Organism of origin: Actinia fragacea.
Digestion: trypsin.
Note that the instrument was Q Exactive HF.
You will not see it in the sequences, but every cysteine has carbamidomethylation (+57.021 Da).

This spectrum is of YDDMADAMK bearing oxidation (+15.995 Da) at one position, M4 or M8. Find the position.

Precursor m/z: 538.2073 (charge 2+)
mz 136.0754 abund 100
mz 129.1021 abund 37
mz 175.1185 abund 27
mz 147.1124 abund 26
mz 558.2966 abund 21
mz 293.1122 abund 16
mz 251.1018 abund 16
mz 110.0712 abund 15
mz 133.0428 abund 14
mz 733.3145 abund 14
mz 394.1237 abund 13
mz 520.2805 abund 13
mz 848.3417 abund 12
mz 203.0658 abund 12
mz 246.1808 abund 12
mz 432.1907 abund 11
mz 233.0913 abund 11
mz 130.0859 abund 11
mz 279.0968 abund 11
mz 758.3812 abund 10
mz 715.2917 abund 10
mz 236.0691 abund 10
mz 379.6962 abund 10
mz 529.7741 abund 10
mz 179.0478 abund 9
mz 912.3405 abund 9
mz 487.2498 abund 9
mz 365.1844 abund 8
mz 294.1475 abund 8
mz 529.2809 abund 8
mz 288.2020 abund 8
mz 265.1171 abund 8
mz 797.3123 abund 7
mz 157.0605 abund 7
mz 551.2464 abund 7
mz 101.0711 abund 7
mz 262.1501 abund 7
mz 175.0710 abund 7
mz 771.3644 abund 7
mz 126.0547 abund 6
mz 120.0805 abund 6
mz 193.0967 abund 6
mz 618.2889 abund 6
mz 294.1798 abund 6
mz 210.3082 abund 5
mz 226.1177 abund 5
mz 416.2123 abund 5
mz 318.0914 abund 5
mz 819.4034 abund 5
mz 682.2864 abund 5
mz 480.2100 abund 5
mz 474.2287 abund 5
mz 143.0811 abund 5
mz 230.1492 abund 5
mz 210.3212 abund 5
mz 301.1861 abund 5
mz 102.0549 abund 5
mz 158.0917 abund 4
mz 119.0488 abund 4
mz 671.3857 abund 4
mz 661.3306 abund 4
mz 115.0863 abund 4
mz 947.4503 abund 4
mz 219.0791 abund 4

Site: M8. Peptide: YDDMADAM(ox)K. A fit to y2 at 294.1475, y3 at 365.1844 and y5 at 551.2464 is obtained with M8 and not with M4.

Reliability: 0.99
What each peak is: immonium Y = 136.08, y1-H2O = 129.10, y1 = 147.11, a2 = 251.10, y7-CH4SO = 733.31, b3 = 394.12, y8-CH4SO = 848.34, y1-NH3 = 130.09, b2 = 279.10, y8 = 912.34, y5-CH4SO = 487.25, y3 = 365.18, y2 = 294.15, y7 = 797.31, y5 = 551.25, y6-CH4SO = 618.29, y4-CH4SO = 416.21, y6 = 682.29, y4 = 480.21, y2-CH4SO = 230.15, y3-CH4SO = 301.19